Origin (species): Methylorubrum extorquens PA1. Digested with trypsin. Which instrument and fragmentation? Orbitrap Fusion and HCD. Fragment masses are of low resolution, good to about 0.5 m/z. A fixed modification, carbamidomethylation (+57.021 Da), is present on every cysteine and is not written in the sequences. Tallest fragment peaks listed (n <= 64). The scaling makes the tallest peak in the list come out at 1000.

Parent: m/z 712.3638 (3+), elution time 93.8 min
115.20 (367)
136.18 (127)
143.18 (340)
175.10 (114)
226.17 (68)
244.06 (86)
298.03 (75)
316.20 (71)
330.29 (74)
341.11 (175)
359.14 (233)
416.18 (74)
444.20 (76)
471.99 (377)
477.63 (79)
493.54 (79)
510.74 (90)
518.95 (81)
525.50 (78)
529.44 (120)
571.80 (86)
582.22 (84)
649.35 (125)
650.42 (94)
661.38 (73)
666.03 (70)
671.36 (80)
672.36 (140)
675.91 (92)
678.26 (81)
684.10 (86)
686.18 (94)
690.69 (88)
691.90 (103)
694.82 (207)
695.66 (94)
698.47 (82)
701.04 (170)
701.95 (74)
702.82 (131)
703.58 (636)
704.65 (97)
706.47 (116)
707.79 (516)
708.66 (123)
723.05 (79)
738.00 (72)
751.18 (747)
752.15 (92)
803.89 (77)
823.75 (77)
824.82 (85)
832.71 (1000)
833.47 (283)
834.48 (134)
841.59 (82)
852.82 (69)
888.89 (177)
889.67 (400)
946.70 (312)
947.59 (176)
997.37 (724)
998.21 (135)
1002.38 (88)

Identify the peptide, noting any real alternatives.
#1 [Carbamyl]-VTDLYSNEIDQLREQIR 0.90

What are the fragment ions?
175.10  y1
416.18  y3
529.44  y8(2+)
707.79  y11(2+)
751.18  y12(2+)
832.71  y13(2+)
888.89  y14(2+)
946.70  y15(2+)
997.37  y16(2+)
143.18  b1
244.06  b2
359.14  b3
661.38  b11(2+)
341.11  b3-H2O
115.20  a1
444.20  a4
471.99  b4 or y11(3+)
706.47  precursor-H2O(3+)

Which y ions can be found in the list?
y1, y3, y8, y11, y12, y13, y14, y15 and y16.

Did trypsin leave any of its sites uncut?
n = 1; after R13.